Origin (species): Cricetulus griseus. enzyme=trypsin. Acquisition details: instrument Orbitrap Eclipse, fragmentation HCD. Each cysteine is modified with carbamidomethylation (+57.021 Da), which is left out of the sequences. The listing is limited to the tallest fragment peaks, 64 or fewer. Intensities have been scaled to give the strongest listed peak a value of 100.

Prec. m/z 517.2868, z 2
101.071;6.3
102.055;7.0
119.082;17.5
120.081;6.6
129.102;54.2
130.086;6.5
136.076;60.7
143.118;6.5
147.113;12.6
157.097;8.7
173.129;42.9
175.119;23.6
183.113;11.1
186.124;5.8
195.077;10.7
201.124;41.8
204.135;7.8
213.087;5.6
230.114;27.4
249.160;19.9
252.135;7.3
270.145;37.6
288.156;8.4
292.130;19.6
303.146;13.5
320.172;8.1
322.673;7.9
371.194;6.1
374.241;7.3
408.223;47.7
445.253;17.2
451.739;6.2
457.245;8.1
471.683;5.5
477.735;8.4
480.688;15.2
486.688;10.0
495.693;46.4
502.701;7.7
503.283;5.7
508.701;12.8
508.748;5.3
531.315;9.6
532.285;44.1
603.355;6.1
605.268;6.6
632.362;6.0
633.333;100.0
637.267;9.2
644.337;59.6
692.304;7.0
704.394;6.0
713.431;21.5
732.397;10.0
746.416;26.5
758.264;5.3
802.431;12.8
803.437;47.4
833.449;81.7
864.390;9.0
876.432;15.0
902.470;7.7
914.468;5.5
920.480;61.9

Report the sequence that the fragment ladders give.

The precursor has m/z 517.2868 and charge 2+, which gives a neutral mass of 1032.559 Da.

y series, reading in from the C-terminus, initial value water plus a proton (19.018):
y1 175.119: +156.101 = R
y ion 445.253: +270.134 = possibly N + R
y ion 532.285: +87.032 = S
y ion 633.333: +101.048 = T
y ion 746.416: +113.083 = L/I
y ion 833.449: +87.033 = S
y ion 920.480: +87.031 = S
From the last y ion to the intact peptide (MH+): 113.09 = L/I

The b series is read from the N-terminus and starts from a proton (1.007):
b2 201.124: +200.117 = possibly L/I + S, or T + V
b3 288.156: +87.032 = S

Combined: LSSLTS[270.134 Da]R. These steps give only the mass of each gap. Mass does not tell L from I, so L stands for either.

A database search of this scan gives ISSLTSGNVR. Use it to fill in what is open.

GNV accounts for the 270.134 gap (calc. 270.133).
Its calculated mass is 1032.556 Da, and the precursor gives 1032.559.

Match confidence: 99%
Fragment matches: y6+ (633.333), y8+ (833.449), y9+ (920.480), y8-H2O++ (408.223), y5+ (532.285), a2+ (173.129), b2+ (201.124), b3-H2O+ (270.145), y7+ (746.416), y1+ (175.119), y4+ (445.253), b2-H2O+ (183.113), b3+ (288.156), y9-H2O+ (902.470), y9-H2O++ (451.739)